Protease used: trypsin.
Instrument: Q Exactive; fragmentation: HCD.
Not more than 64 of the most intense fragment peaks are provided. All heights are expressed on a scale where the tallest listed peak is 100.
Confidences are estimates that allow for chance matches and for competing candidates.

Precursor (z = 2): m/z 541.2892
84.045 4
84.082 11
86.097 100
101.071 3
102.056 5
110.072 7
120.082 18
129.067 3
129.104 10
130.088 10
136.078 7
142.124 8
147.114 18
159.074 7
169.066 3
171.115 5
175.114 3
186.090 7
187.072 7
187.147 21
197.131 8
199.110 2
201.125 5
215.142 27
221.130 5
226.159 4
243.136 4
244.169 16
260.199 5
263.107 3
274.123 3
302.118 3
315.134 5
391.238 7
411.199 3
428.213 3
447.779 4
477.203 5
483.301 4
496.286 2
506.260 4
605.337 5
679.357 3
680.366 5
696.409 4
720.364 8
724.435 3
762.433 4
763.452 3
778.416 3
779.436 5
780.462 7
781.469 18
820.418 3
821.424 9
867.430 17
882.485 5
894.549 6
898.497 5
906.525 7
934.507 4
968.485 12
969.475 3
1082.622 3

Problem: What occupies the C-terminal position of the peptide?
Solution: K, lysine.

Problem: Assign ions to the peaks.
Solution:
mz,ion
84.082,K-NH3 immonium
86.097,L/I immonium
120.082,F immonium
129.104,y1-H2O
130.088,y1-NH3
147.114,y1
187.147,a2
197.131,b2-H2O
215.142,b2
226.159,y2-H2O
244.169,y2
263.107,int. FD
391.238,y3
477.203,int. FDVD
605.337,y5
720.364,y6
867.430,y7
968.485,y8

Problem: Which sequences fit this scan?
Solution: ITFDVDFPK, 0.99

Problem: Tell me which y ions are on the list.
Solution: y1, y2, y3, y5, y6, y7 and y8.

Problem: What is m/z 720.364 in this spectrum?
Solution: The ion at m/z 720.364 is y6, corresponding to the last 6 residues (DVDFPK), charge 1+.

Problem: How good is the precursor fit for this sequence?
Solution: The theoretical m/z is 541.2819, which gives an error of +13.6 ppm.

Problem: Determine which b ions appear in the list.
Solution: b2.